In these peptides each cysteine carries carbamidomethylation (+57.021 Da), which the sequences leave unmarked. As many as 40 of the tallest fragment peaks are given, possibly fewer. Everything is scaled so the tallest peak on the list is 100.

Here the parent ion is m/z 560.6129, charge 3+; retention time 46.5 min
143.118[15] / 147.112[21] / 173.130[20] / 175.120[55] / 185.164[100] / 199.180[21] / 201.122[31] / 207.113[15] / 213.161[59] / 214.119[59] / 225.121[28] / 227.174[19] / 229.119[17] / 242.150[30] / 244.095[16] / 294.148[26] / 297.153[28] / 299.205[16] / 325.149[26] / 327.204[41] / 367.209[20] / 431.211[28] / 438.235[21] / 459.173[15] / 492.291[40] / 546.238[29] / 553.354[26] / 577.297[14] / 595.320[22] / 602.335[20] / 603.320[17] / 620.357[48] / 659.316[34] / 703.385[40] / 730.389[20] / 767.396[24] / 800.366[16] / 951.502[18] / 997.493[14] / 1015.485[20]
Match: VLVEDDEIM(ox)QGFIR
Posterior probability: 90%
Elemental formula: C73H118N18O25S | Monoisotopic mass: 1678.8236 Da | Matched intensity: 33% | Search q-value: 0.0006 | Protein match: Glycodelin (PAEP, P09466) | Location: 143-156 | Taxon: Homo sapiens | Neutral mass: 1678.817 Da | Order taken from the database: V1-L2, V3-E7, G11-I13
Marked peaks:
143.118[15] (unassigned) / 147.112[21] (unassigned) / 173.130[20] (unassigned) / 175.120[55] (y1) / 185.164[100] (a2) / 199.180[21] (unassigned) / 201.122[31] (unassigned) / 207.113[15] (unassigned) / 213.161[59] (b2) / 214.119[59] (unassigned) / 225.121[28] (unassigned) / 227.174[19] (unassigned) / 229.119[17] (unassigned) / 242.150[30] (unassigned) / 244.095[16] (unassigned) / 294.148[26] (unassigned) / 297.153[28] (unassigned) / 299.205[16] (unassigned) / 325.149[26] (unassigned) / 327.204[41] (unassigned) / 367.209[20] (unassigned) / 431.211[28] (unassigned) / 438.235[21] (unassigned) / 459.173[15] (int. VEDD) / 492.291[40] (y4) / 546.238[29] (unassigned) / 553.354[26] (unassigned) / 577.297[14] (unassigned) / 595.320[22] (unassigned) / 602.335[20] (unassigned) / 603.320[17] (y5-NH3) / 620.357[48] (y5) / 659.316[34] (unassigned) / 703.385[40] (unassigned) / 730.389[20] (unassigned) / 767.396[24] (y6) / 800.366[16] (b7) / 951.502[18] (unassigned) / 997.493[14] (unassigned) / 1015.485[20] (unassigned)

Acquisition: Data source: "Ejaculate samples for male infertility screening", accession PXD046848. Source species: Homo sapiens. Sample details: material: seminal plasma; clinical group: healthy normozoospermic fertile. The digest was prepared with trypsin. Analysis was carried out on Q Exactive HF.